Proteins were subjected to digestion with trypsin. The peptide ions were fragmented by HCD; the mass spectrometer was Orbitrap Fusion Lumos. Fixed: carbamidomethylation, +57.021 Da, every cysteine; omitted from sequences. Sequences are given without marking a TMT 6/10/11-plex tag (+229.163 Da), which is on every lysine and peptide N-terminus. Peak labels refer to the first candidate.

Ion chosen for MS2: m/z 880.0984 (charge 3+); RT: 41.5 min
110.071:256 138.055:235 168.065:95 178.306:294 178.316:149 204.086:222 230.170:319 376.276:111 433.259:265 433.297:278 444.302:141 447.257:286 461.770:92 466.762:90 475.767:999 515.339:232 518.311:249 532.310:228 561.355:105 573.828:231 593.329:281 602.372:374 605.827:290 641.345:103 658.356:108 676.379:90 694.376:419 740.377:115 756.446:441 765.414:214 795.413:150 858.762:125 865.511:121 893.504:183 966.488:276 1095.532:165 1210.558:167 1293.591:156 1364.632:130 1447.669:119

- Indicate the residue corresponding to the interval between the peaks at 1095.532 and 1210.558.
  Subtraction gives 115.026, which matches the residue mass of aspartate (D) (115.027).

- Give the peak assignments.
  376.28 -> y(1)+ +K, 433.30 -> y(2)+ +G, 593.33 -> y(3)+ +C, 694.38 -> y(4)+ +T, 765.41 -> y(5)+ +A, 966.49 -> y(7)+ +SN, 1095.53 -> y(8)+ +E, 1210.56 -> y(9)+ +D, 444.30 -> b(2)+ +TI, 515.34 -> b(3)+ +A, 602.37 -> b(4)+ +S, 756.45 -> b(6)+ +PG, 893.50 -> b(7)+ +H, 447.26 -> b(7)++, 475.77 -> b(8)++ +G, 532.31 -> b(9)++ +I, 605.83 -> b(10)++ +M(+15.99), 641.35 -> b(11)++ +A, 1293.59 -> y(10)-CH4SO+, 1364.63 -> y(11)-CH4SO+, 466.76 -> b(8)-H2O++, 865.51 -> a(7)+, 858.76 -> p-CH4SO+++, 110.07 -> imm(H), 230.17 -> cleaved tag

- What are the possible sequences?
    TIASPGHGIM(+15.99)AM(+15.99)DESNATCGK	99%

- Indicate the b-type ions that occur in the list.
  b2, b3, b4, b6, b7, b8, b9, b10 and b11.

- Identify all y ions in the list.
  y1, y2, y3, y4, y5, y7, y8 and y9.

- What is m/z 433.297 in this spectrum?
  Identity of m/z 433.297: y(2)+ - the last 2 residues (GK), charge 1+.

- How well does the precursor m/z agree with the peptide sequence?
  Theory gives m/z 880.0940; the error is then +5.0 ppm.